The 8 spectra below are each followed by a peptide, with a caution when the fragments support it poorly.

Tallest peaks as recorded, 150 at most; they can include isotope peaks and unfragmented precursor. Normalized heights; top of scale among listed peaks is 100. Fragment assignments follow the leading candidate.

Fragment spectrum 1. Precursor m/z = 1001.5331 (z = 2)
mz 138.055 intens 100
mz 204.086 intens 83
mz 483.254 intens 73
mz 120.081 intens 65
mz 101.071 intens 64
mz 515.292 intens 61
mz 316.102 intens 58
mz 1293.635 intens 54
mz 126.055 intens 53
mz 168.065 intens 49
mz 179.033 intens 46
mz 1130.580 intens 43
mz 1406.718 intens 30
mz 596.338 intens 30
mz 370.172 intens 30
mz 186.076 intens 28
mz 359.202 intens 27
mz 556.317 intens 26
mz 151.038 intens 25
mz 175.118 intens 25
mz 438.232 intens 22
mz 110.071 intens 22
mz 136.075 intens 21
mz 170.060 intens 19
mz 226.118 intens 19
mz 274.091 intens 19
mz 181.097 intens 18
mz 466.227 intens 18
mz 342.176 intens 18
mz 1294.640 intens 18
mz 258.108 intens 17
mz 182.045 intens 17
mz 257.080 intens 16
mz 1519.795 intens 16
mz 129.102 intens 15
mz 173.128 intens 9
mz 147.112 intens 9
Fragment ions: 175.118 is y1 +R; 359.202 is y3 +PS; 515.292 is y5 +GV; 1130.580 is y12; 1293.635 is y13 +Y; 1406.718 is y14 +I; 1519.795 is y15 +L; 370.172 is b3 +[Carbamidomethyl]-SPQ; 483.254 is b4 +L; 596.338 is b5 +L; 466.227 is b4-NH3; 342.176 is a3; 101.071 is immonium Q; 136.075 is immonium Y; 1294.640 is y13+i
Hits:
  [Carbamidomethyl]-SPQLLIYGATSLADGVPSR (very low)

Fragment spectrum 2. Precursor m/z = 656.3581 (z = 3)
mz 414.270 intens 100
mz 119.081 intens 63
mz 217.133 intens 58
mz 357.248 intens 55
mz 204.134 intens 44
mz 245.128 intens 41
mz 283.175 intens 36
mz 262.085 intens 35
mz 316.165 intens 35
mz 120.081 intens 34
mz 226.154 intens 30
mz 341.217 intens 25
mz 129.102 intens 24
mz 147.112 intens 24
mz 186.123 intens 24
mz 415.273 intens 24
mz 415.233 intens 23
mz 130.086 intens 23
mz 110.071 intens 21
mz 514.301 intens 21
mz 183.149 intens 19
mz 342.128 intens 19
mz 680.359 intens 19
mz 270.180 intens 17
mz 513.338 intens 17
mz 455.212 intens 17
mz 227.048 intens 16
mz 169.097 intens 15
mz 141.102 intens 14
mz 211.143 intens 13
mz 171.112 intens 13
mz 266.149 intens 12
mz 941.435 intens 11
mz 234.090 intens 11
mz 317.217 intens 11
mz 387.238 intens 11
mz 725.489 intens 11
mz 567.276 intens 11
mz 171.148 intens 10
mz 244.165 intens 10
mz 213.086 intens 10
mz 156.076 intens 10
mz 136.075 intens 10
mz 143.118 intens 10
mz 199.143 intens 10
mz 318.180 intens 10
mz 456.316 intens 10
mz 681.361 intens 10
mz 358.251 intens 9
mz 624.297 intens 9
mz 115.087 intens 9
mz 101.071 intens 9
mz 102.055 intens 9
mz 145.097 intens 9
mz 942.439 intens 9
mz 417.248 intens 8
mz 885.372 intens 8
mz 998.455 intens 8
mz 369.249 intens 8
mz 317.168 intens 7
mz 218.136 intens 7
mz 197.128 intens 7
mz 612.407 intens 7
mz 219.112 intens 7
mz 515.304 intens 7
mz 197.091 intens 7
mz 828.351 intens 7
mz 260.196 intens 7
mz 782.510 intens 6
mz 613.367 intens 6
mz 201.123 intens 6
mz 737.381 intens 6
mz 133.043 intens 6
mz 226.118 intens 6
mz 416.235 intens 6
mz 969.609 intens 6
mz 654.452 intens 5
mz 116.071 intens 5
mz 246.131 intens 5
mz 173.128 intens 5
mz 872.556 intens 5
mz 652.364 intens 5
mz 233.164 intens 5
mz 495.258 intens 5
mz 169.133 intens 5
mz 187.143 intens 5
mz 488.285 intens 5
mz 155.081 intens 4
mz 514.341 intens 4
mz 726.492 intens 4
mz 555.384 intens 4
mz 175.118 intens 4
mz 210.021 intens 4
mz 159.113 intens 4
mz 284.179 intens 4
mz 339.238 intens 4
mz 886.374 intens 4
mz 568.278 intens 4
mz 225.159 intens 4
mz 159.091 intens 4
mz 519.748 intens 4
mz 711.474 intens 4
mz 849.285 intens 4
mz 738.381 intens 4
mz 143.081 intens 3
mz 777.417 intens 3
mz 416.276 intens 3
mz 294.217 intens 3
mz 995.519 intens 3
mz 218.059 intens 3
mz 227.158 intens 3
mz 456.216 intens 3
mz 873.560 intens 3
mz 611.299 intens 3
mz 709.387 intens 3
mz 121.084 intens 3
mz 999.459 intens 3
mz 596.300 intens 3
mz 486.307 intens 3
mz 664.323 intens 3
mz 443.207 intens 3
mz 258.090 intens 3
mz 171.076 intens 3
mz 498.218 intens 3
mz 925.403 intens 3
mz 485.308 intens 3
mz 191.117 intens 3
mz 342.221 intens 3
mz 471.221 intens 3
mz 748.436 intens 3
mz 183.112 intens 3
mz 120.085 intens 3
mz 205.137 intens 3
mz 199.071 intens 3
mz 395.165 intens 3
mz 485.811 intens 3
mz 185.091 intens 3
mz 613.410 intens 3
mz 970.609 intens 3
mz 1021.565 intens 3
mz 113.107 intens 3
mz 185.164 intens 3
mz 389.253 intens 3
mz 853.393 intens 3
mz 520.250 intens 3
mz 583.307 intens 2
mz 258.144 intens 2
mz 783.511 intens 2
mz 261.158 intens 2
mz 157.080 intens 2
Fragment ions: no assignments
Hits: none found

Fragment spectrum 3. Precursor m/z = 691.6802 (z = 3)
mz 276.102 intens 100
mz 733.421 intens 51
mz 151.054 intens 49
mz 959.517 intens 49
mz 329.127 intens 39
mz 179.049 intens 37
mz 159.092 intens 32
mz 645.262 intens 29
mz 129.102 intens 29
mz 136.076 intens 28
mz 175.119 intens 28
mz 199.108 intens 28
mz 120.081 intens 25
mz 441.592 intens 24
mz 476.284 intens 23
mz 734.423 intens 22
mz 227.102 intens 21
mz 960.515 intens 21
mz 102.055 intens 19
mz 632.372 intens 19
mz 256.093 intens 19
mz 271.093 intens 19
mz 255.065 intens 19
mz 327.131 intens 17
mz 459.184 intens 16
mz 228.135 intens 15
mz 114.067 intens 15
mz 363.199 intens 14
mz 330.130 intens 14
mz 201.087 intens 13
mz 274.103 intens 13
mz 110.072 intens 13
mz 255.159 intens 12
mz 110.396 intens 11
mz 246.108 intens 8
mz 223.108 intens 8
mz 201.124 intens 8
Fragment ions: 175.119 is y1 +R; 363.199 is y3 +ST; 476.284 is y4 +I; 632.372 is y6 +GV; 733.421 is y7 +T; 959.517 is y9 +PE; 274.103 is b2 +[Carbamidomethyl]-DT; 459.184 is b4 +AN; 645.262 is b5 +W; 256.093 is b2-H2O; 327.131 is b3-H2O; 246.108 is a2; 102.055 is immonium E; 159.092 is immonium W; 734.423 is y7+i; 960.515 is y9+i
Hits:
  [Carbamidomethyl]-DTANWLEINPETGVISTR (moderate)
  D[Carbamidomethyl]TANWLEINPETGVISTR (very low)

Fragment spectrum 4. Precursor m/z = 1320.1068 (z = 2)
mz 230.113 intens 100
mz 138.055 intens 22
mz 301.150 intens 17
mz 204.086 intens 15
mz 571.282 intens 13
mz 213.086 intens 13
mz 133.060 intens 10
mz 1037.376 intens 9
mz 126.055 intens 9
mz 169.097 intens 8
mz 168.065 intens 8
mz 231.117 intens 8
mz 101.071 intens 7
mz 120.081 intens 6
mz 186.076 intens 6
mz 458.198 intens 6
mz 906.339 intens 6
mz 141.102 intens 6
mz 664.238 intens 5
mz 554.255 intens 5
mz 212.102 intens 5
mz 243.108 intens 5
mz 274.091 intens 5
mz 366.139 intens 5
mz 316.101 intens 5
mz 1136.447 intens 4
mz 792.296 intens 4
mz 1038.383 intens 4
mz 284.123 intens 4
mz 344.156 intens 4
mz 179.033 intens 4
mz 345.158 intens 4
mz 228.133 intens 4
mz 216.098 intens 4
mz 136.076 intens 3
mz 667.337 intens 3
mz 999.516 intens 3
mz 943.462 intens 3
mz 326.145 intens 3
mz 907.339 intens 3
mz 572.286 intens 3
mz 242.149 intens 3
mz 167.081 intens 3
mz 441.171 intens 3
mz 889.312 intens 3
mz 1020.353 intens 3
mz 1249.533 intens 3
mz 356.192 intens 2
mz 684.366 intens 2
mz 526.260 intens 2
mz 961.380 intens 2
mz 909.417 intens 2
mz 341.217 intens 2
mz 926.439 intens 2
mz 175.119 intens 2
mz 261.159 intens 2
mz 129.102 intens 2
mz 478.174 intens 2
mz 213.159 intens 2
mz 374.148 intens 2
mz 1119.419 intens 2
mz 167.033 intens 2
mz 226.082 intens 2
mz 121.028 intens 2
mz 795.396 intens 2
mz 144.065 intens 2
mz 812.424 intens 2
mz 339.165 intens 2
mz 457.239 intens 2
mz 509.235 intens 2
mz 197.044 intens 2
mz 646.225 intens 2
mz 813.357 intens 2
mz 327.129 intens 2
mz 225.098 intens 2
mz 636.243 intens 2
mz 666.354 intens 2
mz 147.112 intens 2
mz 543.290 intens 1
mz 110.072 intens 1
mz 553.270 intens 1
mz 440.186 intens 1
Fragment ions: 133.060 is y1 +N; 230.113 is y2 +P; 301.150 is y3 +A; 216.098 is b2 +NT; 344.156 is b3 +Q; 458.198 is b4 +N; 571.282 is b5 +L; 684.366 is b6 +I; 812.424 is b7 +Q; 943.462 is b8 +M; 212.102 is y2-H2O; 213.086 is y2-NH3; 284.123 is y3-NH3; 326.145 is b3-H2O; 327.129 is b3-NH3; 440.186 is b4-H2O; 441.171 is b4-NH3; 553.270 is b5-H2O; 554.255 is b5-NH3; 666.354 is b6-H2O; 667.337 is b6-NH3; 795.396 is b7-NH3; 926.439 is b8-NH3; 543.290 is a5; 141.102 is internal-AP-CO; 169.097 is internal-AP; 213.159 is internal-VL; 228.133 is internal-NL; 231.117 is internal-MV; 242.149 is internal-IQ; 243.108 is internal-QN; 261.159 is internal-LF; 341.217 is internal-NLI; 345.158 is internal-NMV; 356.192 is internal-QNL; 374.148 is internal-QNM; 457.239 is internal-TQNL; 478.174 is internal-PYGC[Carbamidomethyl]; 664.238 is internal-PYGC[Carbamidomethyl]GE; 101.071 is immonium Q; 120.081 is immonium F; 136.076 is immonium Y; 572.286 is b5+i
Hits:
  NTQNLIQMPYGC[Carbamidomethyl]GEQNMVLFAPN (high)
Calculated monoisotopic mass: 2638.1978 Da; Bond coverage: 10 of 22

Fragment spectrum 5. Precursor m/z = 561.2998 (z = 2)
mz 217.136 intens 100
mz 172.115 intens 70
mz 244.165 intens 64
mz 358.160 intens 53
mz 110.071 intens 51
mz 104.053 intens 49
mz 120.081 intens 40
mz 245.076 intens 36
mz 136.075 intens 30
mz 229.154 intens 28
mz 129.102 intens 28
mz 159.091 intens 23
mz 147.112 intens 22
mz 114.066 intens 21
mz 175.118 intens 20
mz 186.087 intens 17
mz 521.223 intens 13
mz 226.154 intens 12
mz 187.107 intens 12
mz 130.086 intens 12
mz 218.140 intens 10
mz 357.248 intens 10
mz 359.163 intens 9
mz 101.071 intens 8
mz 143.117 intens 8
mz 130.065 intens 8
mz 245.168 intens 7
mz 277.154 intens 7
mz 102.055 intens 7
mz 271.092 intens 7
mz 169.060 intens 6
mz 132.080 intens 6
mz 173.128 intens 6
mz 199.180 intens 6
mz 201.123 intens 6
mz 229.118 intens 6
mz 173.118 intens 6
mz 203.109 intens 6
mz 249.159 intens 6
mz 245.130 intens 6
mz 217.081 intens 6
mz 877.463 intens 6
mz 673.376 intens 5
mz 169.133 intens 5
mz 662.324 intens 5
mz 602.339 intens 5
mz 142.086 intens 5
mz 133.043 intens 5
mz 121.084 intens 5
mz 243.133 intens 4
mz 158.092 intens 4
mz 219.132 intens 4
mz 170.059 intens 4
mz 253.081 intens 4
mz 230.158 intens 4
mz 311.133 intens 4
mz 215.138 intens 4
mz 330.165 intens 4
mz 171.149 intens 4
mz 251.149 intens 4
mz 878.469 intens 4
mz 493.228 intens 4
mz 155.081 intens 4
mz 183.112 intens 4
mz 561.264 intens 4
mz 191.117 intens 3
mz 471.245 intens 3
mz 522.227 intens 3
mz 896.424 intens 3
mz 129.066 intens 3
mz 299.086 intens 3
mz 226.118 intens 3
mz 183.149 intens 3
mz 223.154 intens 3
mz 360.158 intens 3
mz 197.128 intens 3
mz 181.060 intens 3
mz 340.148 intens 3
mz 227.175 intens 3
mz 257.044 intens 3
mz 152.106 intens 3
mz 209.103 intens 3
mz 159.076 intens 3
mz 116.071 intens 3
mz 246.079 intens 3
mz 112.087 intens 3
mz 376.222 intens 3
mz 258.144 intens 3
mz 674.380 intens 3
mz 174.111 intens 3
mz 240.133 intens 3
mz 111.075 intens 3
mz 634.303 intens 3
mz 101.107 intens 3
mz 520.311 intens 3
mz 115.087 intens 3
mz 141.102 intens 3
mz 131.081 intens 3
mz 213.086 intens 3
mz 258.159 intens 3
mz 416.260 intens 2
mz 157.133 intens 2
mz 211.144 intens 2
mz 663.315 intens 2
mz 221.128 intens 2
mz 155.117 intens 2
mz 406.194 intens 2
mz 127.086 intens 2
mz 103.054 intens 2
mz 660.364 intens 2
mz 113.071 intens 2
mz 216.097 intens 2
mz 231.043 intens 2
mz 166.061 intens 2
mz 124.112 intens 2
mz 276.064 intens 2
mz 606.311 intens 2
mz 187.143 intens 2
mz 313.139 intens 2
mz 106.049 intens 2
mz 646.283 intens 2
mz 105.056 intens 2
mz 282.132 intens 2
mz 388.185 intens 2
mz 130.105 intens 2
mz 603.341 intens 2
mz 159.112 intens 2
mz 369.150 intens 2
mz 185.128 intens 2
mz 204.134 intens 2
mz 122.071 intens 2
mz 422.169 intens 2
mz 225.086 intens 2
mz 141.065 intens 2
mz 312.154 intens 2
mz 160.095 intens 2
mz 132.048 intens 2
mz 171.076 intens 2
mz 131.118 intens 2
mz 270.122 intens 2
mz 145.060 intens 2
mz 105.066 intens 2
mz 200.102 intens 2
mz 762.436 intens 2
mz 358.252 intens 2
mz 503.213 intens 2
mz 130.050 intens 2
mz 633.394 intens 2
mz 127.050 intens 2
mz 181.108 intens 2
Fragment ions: 147.112 is y1 +K; 244.165 is y2 +P; 357.248 is y3 +L; 520.311 is y4 +Y; 633.394 is y5 +L; 762.436 is y6 +E; 877.463 is y7 +D; 245.130 is b2 +MI; 360.158 is b3 +D; 129.102 is y1-H2O; 130.086 is y1-NH3; 226.154 is y2-H2O; 217.136 is a2; 340.148 is internal-IDE-H2O; 358.160 is internal-IDE; 388.185 is internal-ELY-H2O; 406.194 is internal-ELY; 471.245 is internal-IDEL; 521.223 is internal-DELY; 101.107 is immonium K; 102.055 is immonium E; 104.053 is immonium M; 136.075 is immonium Y; 105.056 is immonium M+i; 218.140 is a2+i; 245.168 is y2+i; 358.252 is y3+i; 359.163 is internal-IDE+i; 522.227 is internal-DELY+i; 878.469 is y7+i
Hits:
  MIDELYLPK (very high)
Calculated monoisotopic mass: 1120.5838 Da; Bond coverage: 7 of 8

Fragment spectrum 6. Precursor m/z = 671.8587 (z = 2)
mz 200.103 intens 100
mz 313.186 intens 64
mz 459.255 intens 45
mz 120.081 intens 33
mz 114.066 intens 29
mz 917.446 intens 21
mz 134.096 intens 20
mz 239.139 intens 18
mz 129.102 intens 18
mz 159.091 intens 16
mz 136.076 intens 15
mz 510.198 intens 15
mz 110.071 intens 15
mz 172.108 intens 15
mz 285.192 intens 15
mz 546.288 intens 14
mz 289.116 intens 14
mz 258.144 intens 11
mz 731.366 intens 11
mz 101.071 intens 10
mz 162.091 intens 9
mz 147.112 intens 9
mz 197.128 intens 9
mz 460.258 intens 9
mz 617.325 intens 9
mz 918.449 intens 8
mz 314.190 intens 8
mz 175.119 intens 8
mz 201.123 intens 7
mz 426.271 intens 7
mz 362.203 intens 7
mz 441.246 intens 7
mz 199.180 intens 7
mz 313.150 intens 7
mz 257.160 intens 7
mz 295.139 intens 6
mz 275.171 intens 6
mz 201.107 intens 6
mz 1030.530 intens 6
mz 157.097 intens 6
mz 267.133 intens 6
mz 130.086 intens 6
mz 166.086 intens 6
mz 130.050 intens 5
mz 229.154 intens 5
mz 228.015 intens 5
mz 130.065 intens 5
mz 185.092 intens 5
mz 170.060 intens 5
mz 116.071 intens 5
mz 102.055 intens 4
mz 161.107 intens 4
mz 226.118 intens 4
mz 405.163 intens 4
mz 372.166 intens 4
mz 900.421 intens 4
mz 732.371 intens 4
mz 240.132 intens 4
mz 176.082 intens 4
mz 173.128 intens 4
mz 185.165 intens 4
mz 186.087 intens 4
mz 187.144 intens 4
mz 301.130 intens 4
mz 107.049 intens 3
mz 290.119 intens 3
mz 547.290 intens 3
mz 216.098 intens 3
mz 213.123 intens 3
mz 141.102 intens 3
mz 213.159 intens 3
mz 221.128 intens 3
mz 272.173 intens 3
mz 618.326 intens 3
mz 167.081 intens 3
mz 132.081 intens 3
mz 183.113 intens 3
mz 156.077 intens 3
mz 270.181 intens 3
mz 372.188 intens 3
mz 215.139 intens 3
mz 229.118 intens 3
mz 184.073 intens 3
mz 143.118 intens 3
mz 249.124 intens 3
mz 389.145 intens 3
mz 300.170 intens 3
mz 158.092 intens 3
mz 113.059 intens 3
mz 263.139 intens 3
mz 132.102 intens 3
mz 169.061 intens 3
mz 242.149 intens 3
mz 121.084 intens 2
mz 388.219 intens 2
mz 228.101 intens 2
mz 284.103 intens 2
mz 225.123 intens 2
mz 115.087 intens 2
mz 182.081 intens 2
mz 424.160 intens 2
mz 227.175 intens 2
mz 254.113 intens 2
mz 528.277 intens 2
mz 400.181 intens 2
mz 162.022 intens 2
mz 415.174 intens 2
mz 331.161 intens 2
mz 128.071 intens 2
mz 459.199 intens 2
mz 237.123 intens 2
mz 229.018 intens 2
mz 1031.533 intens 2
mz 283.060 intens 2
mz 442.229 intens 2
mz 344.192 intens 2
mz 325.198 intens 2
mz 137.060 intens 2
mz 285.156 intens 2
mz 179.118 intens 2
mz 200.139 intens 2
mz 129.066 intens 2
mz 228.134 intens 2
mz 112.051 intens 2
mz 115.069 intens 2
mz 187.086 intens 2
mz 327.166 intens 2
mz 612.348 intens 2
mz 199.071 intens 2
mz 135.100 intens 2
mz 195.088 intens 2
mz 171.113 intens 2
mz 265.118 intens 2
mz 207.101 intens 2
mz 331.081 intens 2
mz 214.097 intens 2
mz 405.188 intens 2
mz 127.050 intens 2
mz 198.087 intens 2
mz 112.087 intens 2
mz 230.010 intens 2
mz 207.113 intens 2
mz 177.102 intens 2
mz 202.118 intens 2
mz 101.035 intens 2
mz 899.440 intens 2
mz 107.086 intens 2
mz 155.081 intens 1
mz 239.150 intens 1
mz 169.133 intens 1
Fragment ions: 147.112 is y1 +K; 275.171 is y2 +Q; 362.203 is y3 +S; 459.255 is y4 +P; 546.288 is y5 +S; 617.325 is y6 +A; 731.366 is y7 +N; 917.446 is y8 +W; 1030.530 is y9 +I; 101.035 is b1 +[Carbamyl]-G; 200.103 is b2 +V; 313.186 is b3 +L; 426.271 is b4 +I; 612.348 is b5 +W; 129.102 is y1-H2O; 130.086 is y1-NH3; 257.160 is y2-H2O; 258.144 is y2-NH3; 344.192 is y3-H2O; 441.246 is y4-H2O; 442.229 is y4-NH3; 528.277 is y5-H2O; 899.440 is y8-H2O; 900.421 is y8-NH3; 172.108 is a2; 285.192 is a3; 157.097 is internal-SP-CO; 158.092 is internal-NA-CO; 167.081 is internal-SP-H2O; 185.092 is internal-SP; 185.165 is internal-VL-CO; 186.087 is internal-NA; 198.087 is internal-SQ-H2O; 199.180 is internal-LI-CO; 213.159 is internal-VL; 216.098 is internal-SQ; 227.175 is internal-LI; 272.173 is internal-IW-CO; 295.139 is internal-PSQ-H2O; 300.170 is internal-IW; 301.130 is internal-WN; 313.150 is internal-PSQ; 372.166 is internal-WNA; 400.181 is internal-SPSQ; 459.199 is internal-WNAS; 101.071 is immonium Q; 159.091 is immonium W; 201.107 is b2+i; 314.190 is b3+i; 460.258 is y4+i; 547.290 is y5+i; 618.326 is y6+i; 732.371 is y7+i; 918.449 is y8+i; 1031.533 is y9+i
Hits:
  [Carbamyl]-GVLIWNASPSQK (high)
Calculated monoisotopic mass: 1341.7041 Da; Bond coverage: 11 of 11

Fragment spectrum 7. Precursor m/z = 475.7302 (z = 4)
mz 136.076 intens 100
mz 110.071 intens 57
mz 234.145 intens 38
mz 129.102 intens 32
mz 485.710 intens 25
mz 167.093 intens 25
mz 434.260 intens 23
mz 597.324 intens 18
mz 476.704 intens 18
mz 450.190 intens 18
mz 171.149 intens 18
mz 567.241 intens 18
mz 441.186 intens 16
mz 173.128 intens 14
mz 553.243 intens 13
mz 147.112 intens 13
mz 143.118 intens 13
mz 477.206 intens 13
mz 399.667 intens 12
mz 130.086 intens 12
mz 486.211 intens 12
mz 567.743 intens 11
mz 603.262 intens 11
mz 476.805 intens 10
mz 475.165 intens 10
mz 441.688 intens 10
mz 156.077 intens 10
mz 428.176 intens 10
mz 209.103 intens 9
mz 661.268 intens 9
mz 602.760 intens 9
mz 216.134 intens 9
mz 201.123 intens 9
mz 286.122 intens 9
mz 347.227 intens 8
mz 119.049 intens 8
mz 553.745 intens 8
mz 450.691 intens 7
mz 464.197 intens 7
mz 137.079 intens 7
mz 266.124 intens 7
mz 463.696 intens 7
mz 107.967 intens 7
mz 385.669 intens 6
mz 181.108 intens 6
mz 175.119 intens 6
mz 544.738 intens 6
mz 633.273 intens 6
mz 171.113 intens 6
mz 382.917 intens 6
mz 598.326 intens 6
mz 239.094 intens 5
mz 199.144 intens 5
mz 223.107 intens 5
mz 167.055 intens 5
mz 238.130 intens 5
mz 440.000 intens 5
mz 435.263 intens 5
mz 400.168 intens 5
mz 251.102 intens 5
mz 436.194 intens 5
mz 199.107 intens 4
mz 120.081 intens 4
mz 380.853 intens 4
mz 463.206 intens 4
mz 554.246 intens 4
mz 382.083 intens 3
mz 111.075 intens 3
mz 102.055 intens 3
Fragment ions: 147.112 is y1 +K; 234.145 is y2 +S; 347.227 is y3 +L; 434.260 is y4 +S; 597.324 is y5 +Y; 266.124 is b2 +[Carbamidomethyl]-HA; 661.268 is b5 +EEH; 399.667 is b6(2+) +H; 450.190 is b7(2+) +T; 485.710 is b8(2+) +A; 567.241 is b9(2+) +Y; 602.760 is b10(2+) +A; 129.102 is y1-H2O; 130.086 is y1-NH3; 216.134 is y2-H2O; 441.186 is b7-H2O(2+); 167.093 is a1; 238.130 is a2; 633.273 is a5; 143.118 is internal-AV-CO; 171.113 is internal-AV; 173.128 is internal-SL-CO; 201.123 is internal-SL; 223.107 is internal-YS-CO; 251.102 is internal-YS; 102.055 is immonium E; 110.071 is immonium H; 136.076 is immonium Y; 111.075 is immonium H+i; 137.079 is immonium Y+i; 400.168 is b6(2+)+i; 435.263 is y4+i; 441.688 is b7-H2O(2+)+i; 450.691 is b7(2+)+i; 486.211 is b8(2+)+i; 567.743 is b9(2+)+i; 598.326 is y5+i; 603.262 is b10(2+)+i
Hits:
  [Carbamidomethyl]-HAEEHHTAYAVYSLSK (very low)
  H[Carbamidomethyl]AEEHHTAYAVYSLSK (very low)
  HAEEH[Carbamidomethyl]HTAYAVYSLSK (very low)

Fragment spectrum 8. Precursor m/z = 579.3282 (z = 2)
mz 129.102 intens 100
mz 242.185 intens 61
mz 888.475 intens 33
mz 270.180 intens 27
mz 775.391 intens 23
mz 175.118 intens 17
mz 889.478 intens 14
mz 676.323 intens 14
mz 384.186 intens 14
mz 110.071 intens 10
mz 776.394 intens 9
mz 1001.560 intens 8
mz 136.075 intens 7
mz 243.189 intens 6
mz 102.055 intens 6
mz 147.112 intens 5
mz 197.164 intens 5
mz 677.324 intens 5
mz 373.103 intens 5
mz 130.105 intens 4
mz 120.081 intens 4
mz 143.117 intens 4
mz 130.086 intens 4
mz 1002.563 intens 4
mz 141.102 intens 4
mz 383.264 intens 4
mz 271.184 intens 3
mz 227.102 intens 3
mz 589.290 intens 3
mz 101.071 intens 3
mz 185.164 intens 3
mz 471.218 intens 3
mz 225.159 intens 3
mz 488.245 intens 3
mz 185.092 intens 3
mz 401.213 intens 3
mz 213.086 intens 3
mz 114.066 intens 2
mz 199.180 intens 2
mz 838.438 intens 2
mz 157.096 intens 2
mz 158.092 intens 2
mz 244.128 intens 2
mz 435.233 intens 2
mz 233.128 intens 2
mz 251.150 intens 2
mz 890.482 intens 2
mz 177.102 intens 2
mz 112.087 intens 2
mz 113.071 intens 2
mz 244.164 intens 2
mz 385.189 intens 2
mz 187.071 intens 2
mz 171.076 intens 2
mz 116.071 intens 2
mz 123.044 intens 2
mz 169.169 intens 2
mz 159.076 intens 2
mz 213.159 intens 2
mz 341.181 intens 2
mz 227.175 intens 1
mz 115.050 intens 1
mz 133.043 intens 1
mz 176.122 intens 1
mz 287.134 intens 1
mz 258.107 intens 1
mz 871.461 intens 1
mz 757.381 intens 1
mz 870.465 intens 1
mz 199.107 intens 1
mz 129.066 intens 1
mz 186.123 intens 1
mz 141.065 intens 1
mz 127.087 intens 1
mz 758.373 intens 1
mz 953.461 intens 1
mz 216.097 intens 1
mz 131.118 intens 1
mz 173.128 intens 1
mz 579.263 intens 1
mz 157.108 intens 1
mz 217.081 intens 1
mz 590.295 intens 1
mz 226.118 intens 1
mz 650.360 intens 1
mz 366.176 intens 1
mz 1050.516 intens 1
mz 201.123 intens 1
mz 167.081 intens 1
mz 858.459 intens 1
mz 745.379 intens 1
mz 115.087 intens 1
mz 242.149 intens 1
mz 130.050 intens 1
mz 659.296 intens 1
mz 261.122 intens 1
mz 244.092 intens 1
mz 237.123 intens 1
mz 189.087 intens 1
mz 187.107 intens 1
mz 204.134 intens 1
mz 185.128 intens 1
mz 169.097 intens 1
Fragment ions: 175.118 is y1 +R; 401.213 is y3 +PE; 488.245 is y4 +S; 589.290 is y5 +T; 676.323 is y6 +S; 775.391 is y7 +V; 888.475 is y8 +I; 1001.560 is y9 +L; 157.096 is b1 +[Carbamidomethyl]-V; 270.180 is b2 +L; 383.264 is b3 +I; 157.108 is y1-H2O; 158.092 is y1-NH3; 287.134 is y2-NH3; 384.186 is y3-NH3; 471.218 is y4-NH3; 659.296 is y6-NH3; 757.381 is y7-H2O; 870.465 is y8-H2O; 129.102 is a1; 242.185 is a2; 167.081 is internal-SP-H2O; 169.097 is internal-VS-H2O; 171.076 is internal-ST-H2O; 185.092 is internal-SP; 185.164 is internal-IV-CO; 187.107 is internal-VS; 189.087 is internal-ST; 199.107 is internal-PE-CO; 199.180 is internal-LI-CO; 213.159 is internal-IV; 227.102 is internal-PE; 227.175 is internal-LI; 102.055 is immonium E; 112.087 is immonium R-NH3; 130.105 is a1+i; 176.122 is y1+i; 243.189 is a2+i; 271.184 is b2+i; 385.189 is y3-NH3+i; 590.295 is y5+i; 677.324 is y6+i; 776.394 is y7+i; 871.461 is y8-H2O+i; 889.478 is y8+i; 890.482 is y8+2i; 1002.563 is y9+i
Hits:
  [Carbamidomethyl]-VLIVSTSPER (high)
Calculated monoisotopic mass: 1156.6452 Da; Bond coverage: 8 of 9

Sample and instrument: Source species: Rattus norvegicus. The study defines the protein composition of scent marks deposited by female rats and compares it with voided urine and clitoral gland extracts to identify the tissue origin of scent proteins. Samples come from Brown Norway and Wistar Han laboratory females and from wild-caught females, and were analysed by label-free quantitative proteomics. The sample was digested using trypsin.